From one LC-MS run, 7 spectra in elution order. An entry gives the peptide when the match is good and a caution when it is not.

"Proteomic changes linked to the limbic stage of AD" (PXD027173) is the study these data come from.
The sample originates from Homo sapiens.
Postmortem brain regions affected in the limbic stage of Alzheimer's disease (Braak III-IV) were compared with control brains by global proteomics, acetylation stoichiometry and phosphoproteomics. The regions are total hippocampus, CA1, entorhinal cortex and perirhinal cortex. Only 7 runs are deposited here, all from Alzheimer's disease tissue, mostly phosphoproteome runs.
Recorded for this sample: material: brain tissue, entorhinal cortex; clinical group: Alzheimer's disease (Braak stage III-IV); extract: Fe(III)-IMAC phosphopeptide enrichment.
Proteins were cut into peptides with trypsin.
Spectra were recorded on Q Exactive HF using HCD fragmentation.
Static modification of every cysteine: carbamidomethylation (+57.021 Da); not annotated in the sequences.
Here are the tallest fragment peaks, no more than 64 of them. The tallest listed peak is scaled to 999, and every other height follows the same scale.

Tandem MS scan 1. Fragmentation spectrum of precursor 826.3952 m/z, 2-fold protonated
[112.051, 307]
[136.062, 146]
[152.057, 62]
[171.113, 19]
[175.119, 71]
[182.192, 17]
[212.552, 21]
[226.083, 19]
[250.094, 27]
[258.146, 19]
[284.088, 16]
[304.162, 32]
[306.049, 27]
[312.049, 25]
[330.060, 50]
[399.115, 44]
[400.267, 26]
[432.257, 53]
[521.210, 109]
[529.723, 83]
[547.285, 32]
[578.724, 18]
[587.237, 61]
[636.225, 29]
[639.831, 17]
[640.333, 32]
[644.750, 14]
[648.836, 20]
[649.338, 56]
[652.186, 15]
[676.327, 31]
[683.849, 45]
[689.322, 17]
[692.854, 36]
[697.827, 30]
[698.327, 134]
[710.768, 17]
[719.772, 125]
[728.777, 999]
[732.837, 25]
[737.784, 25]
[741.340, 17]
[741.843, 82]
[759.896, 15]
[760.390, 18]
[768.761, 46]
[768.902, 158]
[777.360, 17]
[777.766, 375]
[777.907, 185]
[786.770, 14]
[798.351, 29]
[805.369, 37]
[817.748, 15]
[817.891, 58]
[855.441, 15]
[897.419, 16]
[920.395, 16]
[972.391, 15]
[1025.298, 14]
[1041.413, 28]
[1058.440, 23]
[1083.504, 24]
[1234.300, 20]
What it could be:
#1 VASPSQGQVGSSS(ph)PKR: 60%
#2 VASPSQGQVGSS(ph)SPKR: 15%
#3 VASPSQGQVGS(ph)SSPKR: 15%
Same sequence; the site is what is uncertain.
Source protein: Plakophilin-4 (PKP4, Q99569)
Observed mass: 1650.776 Da
Assigned peaks, taking the likeliest candidate:
[112.051, 307] unassigned
[136.062, 146] unassigned
[152.057, 62] unassigned
[171.113, 19] b2
[175.119, 71] y1
[182.192, 17] unassigned
[212.552, 21] unassigned
[226.083, 19] unassigned
[250.094, 27] unassigned
[258.146, 19] b3
[284.088, 16] unassigned
[304.162, 32] unassigned
[306.049, 27] unassigned
[312.049, 25] unassigned
[330.060, 50] unassigned
[399.115, 44] unassigned
[400.267, 26] y3
[432.257, 53] unassigned
[521.210, 109] unassigned
[529.723, 83] unassigned
[547.285, 32] unassigned
[578.724, 18] unassigned
[587.237, 61] unassigned
[636.225, 29] unassigned
[639.831, 17] unassigned
[640.333, 32] unassigned
[644.750, 14] unassigned
[648.836, 20] y13-H3PO4++
[649.338, 56] unassigned
[652.186, 15] unassigned
[676.327, 31] unassigned
[683.849, 45] unassigned
[689.322, 17] unassigned
[692.854, 36] unassigned
[697.827, 30] y13++
[698.327, 134] unassigned
[710.768, 17] unassigned
[719.772, 125] unassigned
[728.777, 999] unassigned
[732.837, 25] unassigned
[737.784, 25] unassigned
[741.340, 17] unassigned
[741.843, 82] unassigned
[759.896, 15] unassigned
[760.390, 18] unassigned
[768.761, 46] unassigned
[768.902, 158] unassigned
[777.360, 17] unassigned
[777.766, 375] unassigned
[777.907, 185] unassigned
[786.770, 14] unassigned
[798.351, 29] y7
[805.369, 37] unassigned
[817.748, 15] unassigned
[817.891, 58] unassigned
[855.441, 15] unassigned
[897.419, 16] y8
[920.395, 16] unassigned
[972.391, 15] unassigned
[1025.298, 14] unassigned
[1041.413, 28] unassigned
[1058.440, 23] unassigned
[1083.504, 24] unassigned
[1234.300, 20] unassigned

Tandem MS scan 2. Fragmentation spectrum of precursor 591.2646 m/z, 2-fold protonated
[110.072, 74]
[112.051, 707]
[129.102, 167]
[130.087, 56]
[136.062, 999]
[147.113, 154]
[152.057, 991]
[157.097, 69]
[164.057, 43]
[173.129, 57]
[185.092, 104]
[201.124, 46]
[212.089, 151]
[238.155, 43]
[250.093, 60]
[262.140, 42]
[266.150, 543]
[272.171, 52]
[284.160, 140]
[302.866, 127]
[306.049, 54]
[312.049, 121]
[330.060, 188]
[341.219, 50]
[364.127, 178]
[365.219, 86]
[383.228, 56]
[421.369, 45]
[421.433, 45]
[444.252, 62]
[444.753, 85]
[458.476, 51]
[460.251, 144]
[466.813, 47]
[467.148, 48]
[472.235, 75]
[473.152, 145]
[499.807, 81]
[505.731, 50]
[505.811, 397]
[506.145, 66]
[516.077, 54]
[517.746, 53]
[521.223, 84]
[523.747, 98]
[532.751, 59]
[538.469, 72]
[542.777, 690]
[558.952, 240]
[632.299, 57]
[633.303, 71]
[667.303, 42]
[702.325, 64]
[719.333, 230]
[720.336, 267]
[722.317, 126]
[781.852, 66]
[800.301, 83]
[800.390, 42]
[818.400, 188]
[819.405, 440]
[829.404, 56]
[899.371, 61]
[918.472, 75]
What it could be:
#1 S(ph)PVVSGDTSPR: 99%
Modifications: phosphorylation on S1
Calculated monoisotopic mass: 1180.5125 Da
Mass error: +1.8 ppm
Source protein: Microtubule-associated protein tau (MAPT, P10636)
Observed mass: 1180.515 Da
Residues the ladder does not order: S1-V3, G6-D7, T8-S9, P10-R11
Assigned peaks:
[110.072, 74] unassigned
[112.051, 707] unassigned
[129.102, 167] unassigned
[130.087, 56] unassigned
[136.062, 999] unassigned
[147.113, 154] unassigned
[152.057, 991] unassigned
[157.097, 69] unassigned
[164.057, 43] unassigned
[173.129, 57] unassigned
[185.092, 104] unassigned
[201.124, 46] unassigned
[212.089, 151] unassigned
[238.155, 43] unassigned
[250.093, 60] unassigned
[262.140, 42] unassigned
[266.150, 543] b3-H3PO4
[272.171, 52] y2
[284.160, 140] unassigned
[302.866, 127] unassigned
[306.049, 54] unassigned
[312.049, 121] unassigned
[330.060, 188] unassigned
[341.219, 50] unassigned
[364.127, 178] b3
[365.219, 86] b4-H3PO4
[383.228, 56] unassigned
[421.369, 45] unassigned
[421.433, 45] unassigned
[444.252, 62] unassigned
[444.753, 85] unassigned
[458.476, 51] unassigned
[460.251, 144] y4
[466.813, 47] unassigned
[467.148, 48] unassigned
[472.235, 75] unassigned
[473.152, 145] unassigned
[499.807, 81] unassigned
[505.731, 50] unassigned
[505.811, 397] unassigned
[506.145, 66] unassigned
[516.077, 54] unassigned
[517.746, 53] unassigned
[521.223, 84] unassigned
[523.747, 98] unassigned
[532.751, 59] unassigned
[538.469, 72] unassigned
[542.777, 690] unassigned
[558.952, 240] unassigned
[632.299, 57] y6
[633.303, 71] unassigned
[667.303, 42] unassigned
[702.325, 64] unassigned
[719.333, 230] y7
[720.336, 267] unassigned
[722.317, 126] unassigned
[781.852, 66] unassigned
[800.301, 83] unassigned
[800.390, 42] y8-H2O
[818.400, 188] y8
[819.405, 440] unassigned
[829.404, 56] unassigned
[899.371, 61] unassigned
[918.472, 75] unassigned

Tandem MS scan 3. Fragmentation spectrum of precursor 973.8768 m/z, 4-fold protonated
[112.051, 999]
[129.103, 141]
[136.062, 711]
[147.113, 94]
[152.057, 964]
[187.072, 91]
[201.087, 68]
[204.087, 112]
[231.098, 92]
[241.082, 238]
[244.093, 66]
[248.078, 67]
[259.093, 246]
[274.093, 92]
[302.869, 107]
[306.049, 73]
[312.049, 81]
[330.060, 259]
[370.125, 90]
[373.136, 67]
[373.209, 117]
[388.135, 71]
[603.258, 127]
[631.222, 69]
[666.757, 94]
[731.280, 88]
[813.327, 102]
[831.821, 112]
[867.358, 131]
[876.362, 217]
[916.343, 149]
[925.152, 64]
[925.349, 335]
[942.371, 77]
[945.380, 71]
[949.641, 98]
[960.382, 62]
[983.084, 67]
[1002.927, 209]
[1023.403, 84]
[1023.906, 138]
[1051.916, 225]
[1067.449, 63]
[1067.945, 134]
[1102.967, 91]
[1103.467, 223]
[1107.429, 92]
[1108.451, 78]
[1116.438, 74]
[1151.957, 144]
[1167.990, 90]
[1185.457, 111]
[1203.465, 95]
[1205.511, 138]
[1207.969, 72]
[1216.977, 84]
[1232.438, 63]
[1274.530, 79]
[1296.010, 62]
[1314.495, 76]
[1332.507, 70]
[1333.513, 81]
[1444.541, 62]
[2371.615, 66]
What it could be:
#1 EEEGKEEEGGEEEEAEGGEEETKS(ph)PPAEEAAS(ph)PEK: 85%
Modifications: phosphorylation on S24 and phosphorylation on S32
Calculated monoisotopic mass: 3891.4780 Da
Mass error: +0.0 ppm
Source protein: Neurofilament heavy polypeptide (NEFH, P12036)
Observed mass: 3891.478 Da
Residues the ladder does not order: G4-K5, G9-E11, G18-S24, P26-S32, P33-E34
Assigned peaks:
[112.051, 999] unassigned
[129.103, 141] y1-H2O
[136.062, 711] unassigned
[147.113, 94] y1
[152.057, 964] unassigned
[187.072, 91] unassigned
[201.087, 68] unassigned
[204.087, 112] unassigned
[231.098, 92] a2
[241.082, 238] b2-H2O
[244.093, 66] int(EGG)
[248.078, 67] unassigned
[259.093, 246] b2
[274.093, 92] unassigned
[302.869, 107] unassigned
[306.049, 73] unassigned
[312.049, 81] unassigned
[330.060, 259] unassigned
[370.125, 90] b3-H2O
[373.136, 67] int(EEGG)
[373.209, 117] y3
[388.135, 71] b3
[603.258, 127] y11++
[631.222, 69] unassigned
[666.757, 94] b12++
[731.280, 88] b13++
[813.327, 102] b7-H2O
[831.821, 112] unassigned
[867.358, 131] unassigned
[876.362, 217] unassigned
[916.343, 149] unassigned
[925.152, 64] unassigned
[925.349, 335] unassigned
[942.371, 77] b8-H2O
[945.380, 71] unassigned
[949.641, 98] unassigned
[960.382, 62] b8
[983.084, 67] unassigned
[1002.927, 209] y19-H3PO4++
[1023.403, 84] y18++
[1023.906, 138] y18++ isotope
[1051.916, 225] y19++
[1067.449, 63] y20-H3PO4++
[1067.945, 134] y20-H3PO4++ isotope
[1102.967, 91] y21-H3PO4++
[1103.467, 223] y21-H3PO4++ isotope
[1107.429, 92] y30+++
[1108.451, 78] y10
[1116.438, 74] y20++
[1151.957, 144] y21++
[1167.990, 90] unassigned
[1185.457, 111] b11-H2O
[1203.465, 95] b11
[1205.511, 138] y11
[1207.969, 72] y22-NH3++
[1216.977, 84] unassigned
[1232.438, 63] unassigned
[1274.530, 79] y12-H3PO4
[1296.010, 62] unassigned
[1314.495, 76] b12-H2O
[1332.507, 70] b12
[1333.513, 81] b12 isotope
[1444.541, 62] unassigned
[2371.615, 66] unassigned

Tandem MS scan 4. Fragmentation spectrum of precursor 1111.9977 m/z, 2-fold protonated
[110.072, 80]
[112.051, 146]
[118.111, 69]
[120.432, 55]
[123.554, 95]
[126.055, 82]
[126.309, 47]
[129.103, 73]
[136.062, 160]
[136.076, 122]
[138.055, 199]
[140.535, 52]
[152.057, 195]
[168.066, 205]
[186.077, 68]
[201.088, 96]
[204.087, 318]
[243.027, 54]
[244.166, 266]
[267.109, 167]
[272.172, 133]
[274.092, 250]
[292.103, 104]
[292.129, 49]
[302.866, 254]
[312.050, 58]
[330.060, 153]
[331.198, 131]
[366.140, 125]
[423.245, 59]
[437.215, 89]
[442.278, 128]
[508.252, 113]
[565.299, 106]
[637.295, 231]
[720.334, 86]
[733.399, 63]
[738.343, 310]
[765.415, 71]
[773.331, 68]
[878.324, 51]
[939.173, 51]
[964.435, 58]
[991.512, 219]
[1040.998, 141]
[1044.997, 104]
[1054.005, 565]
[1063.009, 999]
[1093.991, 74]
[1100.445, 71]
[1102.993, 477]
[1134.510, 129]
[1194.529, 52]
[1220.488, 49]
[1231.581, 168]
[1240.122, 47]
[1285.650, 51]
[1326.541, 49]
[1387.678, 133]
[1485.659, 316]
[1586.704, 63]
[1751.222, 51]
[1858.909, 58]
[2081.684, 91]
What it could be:
#1 HEGLAETPETS(ph)PESLSFSPK: 90%
#2 HEGLAETPET(ph)SPESLSFSPK: 10%
Same sequence; the site is what is uncertain.
Modifications: phosphorylation on S11
Calculated monoisotopic mass: 2221.9780 Da
Mass error: +1.3 ppm
Source protein: Ankyrin-2 (ANK2, Q01484)
Observed mass: 2221.981 Da
Residues the ladder does not order: H1-E2, G3-L4, P8-E9, T10-S11, P12-E13, S14-L15, S16-F17, P19-K20
Assigned peaks, taking the likeliest candidate:
[110.072, 80] Imm-H
[112.051, 146] unassigned
[118.111, 69] unassigned
[120.432, 55] unassigned
[123.554, 95] unassigned
[126.055, 82] unassigned
[126.309, 47] unassigned
[129.103, 73] y1-H2O
[136.062, 160] unassigned
[136.076, 122] unassigned
[138.055, 199] unassigned
[140.535, 52] unassigned
[152.057, 195] unassigned
[168.066, 205] unassigned
[186.077, 68] unassigned
[201.088, 96] int(AE)
[204.087, 318] unassigned
[243.027, 54] unassigned
[244.166, 266] y2
[267.109, 167] b2
[272.172, 133] unassigned
[274.092, 250] unassigned
[292.103, 104] unassigned
[292.129, 49] unassigned
[302.866, 254] unassigned
[312.050, 58] unassigned
[330.060, 153] unassigned
[331.198, 131] y3
[366.140, 125] unassigned
[423.245, 59] unassigned
[437.215, 89] b4
[442.278, 128] unassigned
[508.252, 113] b5
[565.299, 106] y5
[637.295, 231] b6
[720.334, 86] b7-H2O
[733.399, 63] unassigned
[738.343, 310] b7
[765.415, 71] y7
[773.331, 68] unassigned
[878.324, 51] unassigned
[939.173, 51] unassigned
[964.435, 58] b9
[991.512, 219] y9
[1040.998, 141] unassigned
[1044.997, 104] unassigned
[1054.005, 565] unassigned
[1063.009, 999] precursor-H3PO4++
[1093.991, 74] unassigned
[1100.445, 71] unassigned
[1102.993, 477] precursor-H2O++
[1134.510, 129] b11-H3PO4
[1194.529, 52] unassigned
[1220.488, 49] unassigned
[1231.581, 168] unassigned
[1240.122, 47] unassigned
[1285.650, 51] unassigned
[1326.541, 49] unassigned
[1387.678, 133] y13-H3PO4
[1485.659, 316] y13
[1586.704, 63] y14
[1751.222, 51] unassigned
[1858.909, 58] y18-H3PO4
[2081.684, 91] unassigned

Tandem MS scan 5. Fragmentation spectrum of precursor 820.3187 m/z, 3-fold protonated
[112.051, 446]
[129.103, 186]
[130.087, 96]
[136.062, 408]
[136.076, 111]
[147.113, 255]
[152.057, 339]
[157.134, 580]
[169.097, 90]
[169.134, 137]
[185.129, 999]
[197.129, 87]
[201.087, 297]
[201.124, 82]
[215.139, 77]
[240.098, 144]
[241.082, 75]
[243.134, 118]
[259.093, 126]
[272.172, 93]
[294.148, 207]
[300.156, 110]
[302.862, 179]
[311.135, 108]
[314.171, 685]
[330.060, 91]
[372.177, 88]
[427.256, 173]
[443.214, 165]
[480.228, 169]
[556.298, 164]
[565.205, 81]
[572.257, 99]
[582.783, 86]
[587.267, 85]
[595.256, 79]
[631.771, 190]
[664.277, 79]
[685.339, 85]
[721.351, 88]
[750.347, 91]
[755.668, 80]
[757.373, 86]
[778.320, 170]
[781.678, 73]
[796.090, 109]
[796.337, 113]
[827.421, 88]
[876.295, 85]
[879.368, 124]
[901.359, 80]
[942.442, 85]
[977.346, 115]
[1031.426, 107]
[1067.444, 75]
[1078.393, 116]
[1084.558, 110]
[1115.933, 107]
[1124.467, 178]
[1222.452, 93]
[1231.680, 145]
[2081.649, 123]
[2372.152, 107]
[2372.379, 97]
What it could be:
#1 IAELEEEQS(ph)QGSTTNS(ph)DWM(ox)K: 98%
Modifications: phosphorylation on S9, phosphorylation on S16 and oxidation on M19
Calculated monoisotopic mass: 2457.9284 Da
Mass error: +2.4 ppm
Source protein: Microtubule-associated protein 1B (MAP1B, P46821)
Observed mass: 2457.934 Da
Residues the ladder does not order: I1-A2, E7-Q8, S9-Q10, G11-S12, N15-S16
Assigned peaks:
[112.051, 446] unassigned
[129.103, 186] y1-H2O
[130.087, 96] y1-NH3
[136.062, 408] unassigned
[136.076, 111] unassigned
[147.113, 255] y1
[152.057, 339] unassigned
[157.134, 580] a2
[169.097, 90] unassigned
[169.134, 137] unassigned
[185.129, 999] b2
[197.129, 87] unassigned
[201.087, 297] int(AE)
[201.124, 82] unassigned
[215.139, 77] int(EL-CO)
[240.098, 144] unassigned
[241.082, 75] int(EE-H2O)
[243.134, 118] int(EL)
[259.093, 126] int(EE)
[272.172, 93] unassigned
[294.148, 207] y2
[300.156, 110] unassigned
[302.862, 179] unassigned
[311.135, 108] unassigned
[314.171, 685] b3
[330.060, 91] unassigned
[372.177, 88] int(ELE)
[427.256, 173] b4
[443.214, 165] int(AELE)
[480.228, 169] y3
[556.298, 164] b5
[565.205, 81] unassigned
[572.257, 99] unassigned
[582.783, 86] unassigned
[587.267, 85] unassigned
[595.256, 79] y4
[631.771, 190] unassigned
[664.277, 79] y5-H3PO4
[685.339, 85] b6
[721.351, 88] unassigned
[750.347, 91] unassigned
[755.668, 80] unassigned
[757.373, 86] unassigned
[778.320, 170] y6-H3PO4
[781.678, 73] unassigned
[796.090, 109] unassigned
[796.337, 113] unassigned
[827.421, 88] unassigned
[876.295, 85] y6
[879.368, 124] y7-H3PO4
[901.359, 80] unassigned
[942.442, 85] b8
[977.346, 115] y7
[1031.426, 107] unassigned
[1067.444, 75] y9-H3PO4
[1078.393, 116] y8
[1084.558, 110] unassigned
[1115.933, 107] unassigned
[1124.467, 178] y10-H3PO4
[1222.452, 93] y10
[1231.680, 145] unassigned
[2081.649, 123] unassigned
[2372.152, 107] unassigned
[2372.379, 97] unassigned

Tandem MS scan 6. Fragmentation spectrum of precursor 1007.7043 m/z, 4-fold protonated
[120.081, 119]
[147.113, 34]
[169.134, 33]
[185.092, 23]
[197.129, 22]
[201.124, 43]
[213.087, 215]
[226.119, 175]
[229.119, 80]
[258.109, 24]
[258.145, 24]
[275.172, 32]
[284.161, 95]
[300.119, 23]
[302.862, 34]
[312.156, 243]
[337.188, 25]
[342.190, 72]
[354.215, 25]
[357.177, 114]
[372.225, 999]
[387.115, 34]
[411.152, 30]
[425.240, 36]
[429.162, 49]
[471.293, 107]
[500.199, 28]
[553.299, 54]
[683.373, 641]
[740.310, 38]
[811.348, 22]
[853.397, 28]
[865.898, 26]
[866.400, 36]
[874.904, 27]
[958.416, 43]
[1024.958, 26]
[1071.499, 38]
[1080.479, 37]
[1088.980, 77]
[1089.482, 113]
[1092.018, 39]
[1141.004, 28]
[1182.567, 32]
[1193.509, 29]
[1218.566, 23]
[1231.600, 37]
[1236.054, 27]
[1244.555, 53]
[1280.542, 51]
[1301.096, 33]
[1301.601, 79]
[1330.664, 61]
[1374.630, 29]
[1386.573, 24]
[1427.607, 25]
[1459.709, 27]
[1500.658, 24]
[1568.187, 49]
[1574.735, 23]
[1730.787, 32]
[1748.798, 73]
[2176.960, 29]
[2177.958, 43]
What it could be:
#1 VEQPVPDHSELVEDSSPDSEPVDLFSDDS(ph)IPDVPQK: 95%
#2 VEQPVPDHSELVEDSSPDSEPVDLFS(ph)DDSIPDVPQK: 5%
Same sequence; the site is what is uncertain.
Modifications: phosphorylation on S29
Calculated monoisotopic mass: 4026.7783 Da
Mass error: +2.4 ppm
Source protein: Reticulon-4 (RTN4, Q9NQC3)
Observed mass: 4026.788 Da
Residues the ladder does not order: V1-E2, P4-V5, P6-L11, P17-E20, P21-D23, D27-I30, P31-D32
Assigned peaks, taking the likeliest candidate:
[120.081, 119] Imm-F
[147.113, 34] y1
[169.134, 33] int(PV-CO)
[185.092, 23] int(SP)
[197.129, 22] int(PV)
[201.124, 43] a2
[213.087, 215] int(PD)
[226.119, 175] int(QP)
[229.119, 80] b2
[258.109, 24] int(EQ)
[258.145, 24] y2-NH3
[275.172, 32] y2
[284.161, 95] unassigned
[300.119, 23] int(SPD)
[302.862, 34] unassigned
[312.156, 243] int(VPD)
[337.188, 25] unassigned
[342.190, 72] y6++
[354.215, 25] y3-H2O
[357.177, 114] b3
[372.225, 999] y3
[387.115, 34] unassigned
[411.152, 30] unassigned
[425.240, 36] int(PVDL)
[429.162, 49] int(PDSE)
[471.293, 107] y4
[500.199, 28] unassigned
[553.299, 54] b5
[683.373, 641] y6
[740.310, 38] unassigned
[811.348, 22] unassigned
[853.397, 28] unassigned
[865.898, 26] b16-H2O++
[866.400, 36] b16-H2O++ isotope
[874.904, 27] b16++
[958.416, 43] unassigned
[1024.958, 26] unassigned
[1071.499, 38] unassigned
[1080.479, 37] unassigned
[1088.980, 77] b20++
[1089.482, 113] b20++ isotope
[1092.018, 39] unassigned
[1141.004, 28] unassigned
[1182.567, 32] y11-H3PO4
[1193.509, 29] y10
[1218.566, 23] unassigned
[1231.600, 37] b11
[1236.054, 27] unassigned
[1244.555, 53] b23++
[1280.542, 51] y11
[1301.096, 33] b24++
[1301.601, 79] b24++ isotope
[1330.664, 61] b12
[1374.630, 29] b25++
[1386.573, 24] unassigned
[1427.607, 25] y12
[1459.709, 27] b13
[1500.658, 24] unassigned
[1568.187, 49] unassigned
[1574.735, 23] b14
[1730.787, 32] b16-H2O
[1748.798, 73] b16
[2176.960, 29] b20
[2177.958, 43] b20 isotope

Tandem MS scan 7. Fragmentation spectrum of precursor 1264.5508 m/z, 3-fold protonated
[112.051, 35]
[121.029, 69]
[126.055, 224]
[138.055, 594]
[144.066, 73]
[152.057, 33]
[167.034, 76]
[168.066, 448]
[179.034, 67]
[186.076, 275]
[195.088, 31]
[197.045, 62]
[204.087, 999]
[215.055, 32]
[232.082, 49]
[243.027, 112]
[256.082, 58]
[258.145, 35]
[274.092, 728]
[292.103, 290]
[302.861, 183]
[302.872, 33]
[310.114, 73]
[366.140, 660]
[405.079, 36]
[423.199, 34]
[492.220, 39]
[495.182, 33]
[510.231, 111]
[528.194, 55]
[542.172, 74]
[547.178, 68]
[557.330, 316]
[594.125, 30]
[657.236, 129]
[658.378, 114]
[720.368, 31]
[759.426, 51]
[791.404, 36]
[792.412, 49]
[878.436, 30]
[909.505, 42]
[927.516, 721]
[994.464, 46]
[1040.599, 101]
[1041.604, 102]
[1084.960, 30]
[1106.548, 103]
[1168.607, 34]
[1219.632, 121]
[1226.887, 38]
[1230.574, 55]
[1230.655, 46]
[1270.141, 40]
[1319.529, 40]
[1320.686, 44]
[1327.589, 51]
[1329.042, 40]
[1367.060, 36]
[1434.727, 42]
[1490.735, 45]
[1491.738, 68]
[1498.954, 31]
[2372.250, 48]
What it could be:
#1 GHDLSPLASDILTNTS(ph)GS(ph)MDEGDDYLPATTPALEK: 50%
#2 GHDLSPLASDILTNT(ph)SGS(ph)MDEGDDYLPATTPALEK: 20%
#3 GHDLSPLASDILTNT(ph)S(ph)GSMDEGDDYLPATTPALEK: 20%
Same sequence; the site is what is uncertain.
Source protein: Microtubule-associated protein 2 (MAP2, P11137)
Observed mass: 3790.631 Da
Assigned peaks, taking the likeliest candidate:
[112.051, 35] unassigned
[121.029, 69] unassigned
[126.055, 224] unassigned
[138.055, 594] unassigned
[144.066, 73] unassigned
[152.057, 33] unassigned
[167.034, 76] unassigned
[168.066, 448] unassigned
[179.034, 67] unassigned
[186.076, 275] unassigned
[195.088, 31] b2
[197.045, 62] unassigned
[204.087, 999] unassigned
[215.055, 32] unassigned
[232.082, 49] unassigned
[243.027, 112] unassigned
[256.082, 58] unassigned
[258.145, 35] y2-H2O
[274.092, 728] unassigned
[292.103, 290] b3-H2O
[302.861, 183] unassigned
[302.872, 33] unassigned
[310.114, 73] b3
[366.140, 660] unassigned
[405.079, 36] unassigned
[423.199, 34] b4
[492.220, 39] b5-H2O
[495.182, 33] unassigned
[510.231, 111] b5
[528.194, 55] unassigned
[542.172, 74] unassigned
[547.178, 68] unassigned
[557.330, 316] y5
[594.125, 30] unassigned
[657.236, 129] unassigned
[658.378, 114] y6
[720.368, 31] b7
[759.426, 51] y7
[791.404, 36] b8
[792.412, 49] unassigned
[878.436, 30] b9
[909.505, 42] y9-H2O
[927.516, 721] y9
[994.464, 46] unassigned
[1040.599, 101] y10
[1041.604, 102] y10 isotope
[1084.960, 30] unassigned
[1106.548, 103] b11
[1168.607, 34] unassigned
[1219.632, 121] b12
[1226.887, 38] unassigned
[1230.574, 55] unassigned
[1230.655, 46] unassigned
[1270.141, 40] unassigned
[1319.529, 40] unassigned
[1320.686, 44] b13
[1327.589, 51] unassigned
[1329.042, 40] unassigned
[1367.060, 36] unassigned
[1434.727, 42] b14
[1490.735, 45] y14
[1491.738, 68] y14 isotope
[1498.954, 31] unassigned
[2372.250, 48] unassigned